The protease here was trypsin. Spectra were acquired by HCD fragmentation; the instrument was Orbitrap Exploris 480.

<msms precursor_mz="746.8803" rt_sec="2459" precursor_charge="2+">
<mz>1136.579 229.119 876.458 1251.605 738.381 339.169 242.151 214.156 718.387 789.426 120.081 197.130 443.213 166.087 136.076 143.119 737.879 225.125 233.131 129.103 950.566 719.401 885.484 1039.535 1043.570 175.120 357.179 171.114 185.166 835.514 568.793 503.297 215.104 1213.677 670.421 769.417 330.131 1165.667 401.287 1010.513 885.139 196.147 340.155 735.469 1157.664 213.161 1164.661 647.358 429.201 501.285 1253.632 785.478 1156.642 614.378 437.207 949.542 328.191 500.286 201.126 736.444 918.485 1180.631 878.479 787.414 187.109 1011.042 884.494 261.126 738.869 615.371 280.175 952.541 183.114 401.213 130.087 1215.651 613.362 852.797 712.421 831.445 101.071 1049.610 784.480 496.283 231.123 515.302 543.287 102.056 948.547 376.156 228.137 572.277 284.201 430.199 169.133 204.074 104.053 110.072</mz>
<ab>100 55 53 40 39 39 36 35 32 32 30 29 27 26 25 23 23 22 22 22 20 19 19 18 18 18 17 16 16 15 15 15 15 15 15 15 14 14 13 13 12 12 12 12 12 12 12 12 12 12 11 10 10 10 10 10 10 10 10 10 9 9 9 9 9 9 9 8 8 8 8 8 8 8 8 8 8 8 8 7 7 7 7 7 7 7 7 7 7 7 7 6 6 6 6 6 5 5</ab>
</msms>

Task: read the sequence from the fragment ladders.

In neutral form, the 2+ precursor at m/z 746.8803 has a mass of 1491.746 Da.

y series, reading in from the C-terminus, initial value water plus a proton (19.018):
y1 175.120: +156.102 = R
y3 401.287: +226.167 = perhaps L/I + L/I
y5 647.358: +246.071 = possibly D + M
y6 718.387: +71.029 = A
y7 789.426: +71.039 = A
y8 876.458: +87.032 = S
y9 1039.535: +163.077 = Y
y10 1136.579: +97.044 = P
y11 1251.605: +115.026 = D
Intact peptide (MH+) less the final y ion: 241.15 = possibly L/I + Q

b series, read from the N-terminus, starting from a proton (1.007):
b2 242.151: +241.144 = possibly L/I + Q
b3 357.179: +115.028 = D

Reading, N- to C-terminus: {241.144}DPYSAA{246.071}{226.167}R (unresolved stretches are given as masses).

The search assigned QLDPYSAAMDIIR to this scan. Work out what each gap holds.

241.144 = QL (calculated 241.143)
246.071 = MD (calculated 246.067)
226.167 = II (calculated 226.168)
The peptide's calculated mass is 1491.739 Da.

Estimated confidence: 99%
Assignments:
y10	1136.579
y8	876.458
y11	1251.605
prec-18(2+) isotope	738.381
b3-18	339.169
b2	242.151
a2	214.156
y6	718.387
y7	789.426
imm. Y	136.076
prec-18(2+)	737.879
b2-17	225.125
y9	1039.535
y1	175.120
b3	357.179
y10(2+)	568.793
y3	401.287
b3-17	340.155
y5	647.358
b4-17	437.207
a1	101.071
imm. M	104.053